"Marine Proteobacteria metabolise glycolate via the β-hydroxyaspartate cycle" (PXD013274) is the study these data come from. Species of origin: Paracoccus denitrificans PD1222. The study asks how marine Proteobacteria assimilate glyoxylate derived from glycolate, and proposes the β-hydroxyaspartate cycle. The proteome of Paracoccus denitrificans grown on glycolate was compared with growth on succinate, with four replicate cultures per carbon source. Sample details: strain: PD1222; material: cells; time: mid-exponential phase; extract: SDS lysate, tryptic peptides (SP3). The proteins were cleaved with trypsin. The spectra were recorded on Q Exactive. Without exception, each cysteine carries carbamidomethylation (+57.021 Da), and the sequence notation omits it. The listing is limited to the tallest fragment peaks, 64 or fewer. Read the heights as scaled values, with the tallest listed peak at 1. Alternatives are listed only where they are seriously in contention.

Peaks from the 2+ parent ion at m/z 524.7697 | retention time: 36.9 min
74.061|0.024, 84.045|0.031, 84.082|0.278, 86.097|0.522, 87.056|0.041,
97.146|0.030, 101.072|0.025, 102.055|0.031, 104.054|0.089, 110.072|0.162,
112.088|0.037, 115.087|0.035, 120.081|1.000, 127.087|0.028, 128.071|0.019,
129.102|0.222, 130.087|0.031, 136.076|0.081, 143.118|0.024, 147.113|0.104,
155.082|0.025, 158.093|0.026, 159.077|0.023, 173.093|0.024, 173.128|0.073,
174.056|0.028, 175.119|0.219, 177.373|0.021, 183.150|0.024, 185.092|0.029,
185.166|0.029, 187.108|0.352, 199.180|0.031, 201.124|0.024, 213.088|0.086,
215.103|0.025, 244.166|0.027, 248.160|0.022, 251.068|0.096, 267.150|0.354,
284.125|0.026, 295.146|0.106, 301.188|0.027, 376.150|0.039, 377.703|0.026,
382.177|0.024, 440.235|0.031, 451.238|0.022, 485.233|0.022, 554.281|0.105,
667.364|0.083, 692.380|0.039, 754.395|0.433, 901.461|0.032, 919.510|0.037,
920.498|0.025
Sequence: FFSLNQHR
P(correct): 0.99
Monoisotopic mass: 1047.5250 Da
Precursor error: -0.2 ppm
Matched intensity: 62%
Bond coverage: 6 of 7
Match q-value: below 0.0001
Protein's organism: Paracoccus denitrificans
Stretches of unproven order: Q6-H7
Interpreted peaks: {"Imm-Q-NH3": 84.045, "Imm-L/I": 86.097, "Imm-N": 87.056, "Imm-Q": 101.072, "Imm-H": 110.072, "Imm-R-NH3": 112.088, "Imm-F": 120.081, "y(1)-NH3": 158.093, "int(SL-CO)": 173.128, "y(1)": 175.119, "int(SL)": 201.124, "a(2)": 267.150, "b(2)": 295.146, "y(6)^2": 377.703, "b(3)": 382.177, "y(3)": 440.235, "y(7)^2": 451.238, "y(4)": 554.281, "y(5)": 667.364, "y(6)": 754.395, "y(7)": 901.461}